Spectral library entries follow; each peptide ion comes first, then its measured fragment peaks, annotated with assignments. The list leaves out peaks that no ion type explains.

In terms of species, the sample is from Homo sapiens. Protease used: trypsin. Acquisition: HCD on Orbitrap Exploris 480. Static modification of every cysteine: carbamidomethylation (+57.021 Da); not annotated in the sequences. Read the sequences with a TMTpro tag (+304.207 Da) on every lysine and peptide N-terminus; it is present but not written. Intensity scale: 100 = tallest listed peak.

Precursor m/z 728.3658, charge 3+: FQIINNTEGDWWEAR
120.081 12 Imm-F
158.092 5 y1-NH3
159.092 25 Imm-W
175.119 22 y1
216.098 3 int NT
229.093 5 int NN
229.130 3 y2-NH3
246.156 25 y2
305.214 15 cleaved tag
375.199 8 y3
424.288 7 a1
452.283 40 b1
552.346 10 a2
561.278 13 y4
580.341 100 b2
665.431 16 a3
693.425 63 b3
747.357 36 y5
806.509 11 b4
862.382 4 y6
919.405 24 y7
920.551 4 b5
1030.437 4 y8-H2O
1048.449 15 y8
1149.495 8 y9
1246.512 3 y10-NH3
1263.544 4 y10
1360.557 5 y11-NH3
1377.580 6 y11
Assignment confidence: 0.99

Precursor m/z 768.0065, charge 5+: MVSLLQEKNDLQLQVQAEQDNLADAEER
175.119 38 y1
200.139 12 int QV-CO
228.134 21 int QV
230.077 19 int ND
240.098 12 int QE-H2O
242.150 42 int LQ
258.109 11 int QE
304.162 31 y2
305.214 30 cleaved tag
343.161 12 int NDL
436.255 21 b1
504.241 65 y4
535.323 19 b2
562.354 10 int EK
604.344 34 b3-H2O
619.268 55 y5
622.355 52 b3
662.379 14 int KND
690.306 95 y6
707.447 10 a4
717.430 17 b4-H2O
735.440 100 b4
791.421 17 int EKND
803.390 21 y7
826.492 10 b9^2
848.524 37 b5
884.002 43 b10^2
917.432 21 y8
940.544 18 b11^2
1004.573 25 b12^2
1032.461 20 y9
1125.144 9 b14^2
1160.517 10 y10
1360.596 12 y12
Assignment confidence: 0.99

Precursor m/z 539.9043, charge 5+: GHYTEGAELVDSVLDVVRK
110.071 18 Imm-H
136.076 49 Imm-Y
203.067 7 int DS
250.151 6 b2^2
288.120 8 int TEG
305.215 11 cleaved tag
331.683 10 b3^2
373.201 16 b4-H2O^2
382.207 24 b4^2
403.283 14 y4^2
437.723 13 b5-H2O^2
446.728 28 b5^2
451.320 26 y1
460.796 14 y5^2
466.233 17 b6-H2O^2
475.239 98 b6^2
499.295 27 b2
501.751 11 b7-H2O^2
510.757 61 b7^2
517.338 51 y6^2
566.273 6 b8-H2O^2
566.872 15 y7^2
575.278 100 b8^2
610.387 27 y8^2
631.822 15 b9^2
658.897 8 y9-H2O^2
659.395 10 y9-NH3^2
662.359 18 b3
667.902 58 y9^2
717.436 8 y10^2
Assignment confidence: 0.99

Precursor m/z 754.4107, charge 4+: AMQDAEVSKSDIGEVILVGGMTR
158.092 8 y1-NH3
175.119 33 y1
187.071 16 int DA
201.087 12 int AE
201.123 15 int EV-CO
229.118 9 int EV
244.093 20 int QD
259.140 14 y2-NH3
286.140 12 int DIG
305.214 25 cleaved tag
316.114 8 int DAE
376.251 51 b1
464.228 19 y4
502.330 23 int SK-H2O
507.292 50 b2
520.341 10 int SK
521.250 100 y5
620.318 79 y6
635.348 25 b3
722.400 36 int SKSD
733.402 72 y7
750.377 75 b4
775.928 8 b9-H2O^2
784.933 21 b9^2
821.414 31 b5
846.486 54 y8
885.963 50 b11^2
942.503 7 b12^2
945.555 18 y9
950.455 68 b6
983.552 10 y16^2
1035.537 38 b14^2
1049.524 11 b7
1085.073 12 b15^2
1131.619 27 y11
1244.705 11 y12
Assignment confidence: 0.99

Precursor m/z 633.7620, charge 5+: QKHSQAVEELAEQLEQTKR
110.071 48 Imm-H
175.119 25 y1
305.214 46 cleaved tag
334.882 26 b3^3
363.893 36 b4^3
406.579 82 b5^3
430.258 100 b6^3
433.292 51 b2^2
463.280 39 b7^3
501.821 40 b3^2
506.296 31 b8^3
545.336 30 b4^2
549.310 26 b9^3
603.860 26 y7^2
609.366 21 b5^2
644.884 28 b6^2
668.382 30 y8^2
703.900 60 y9^2
760.442 30 y10^2
824.963 24 y11^2
889.484 32 y12^2
Assignment confidence: 0.99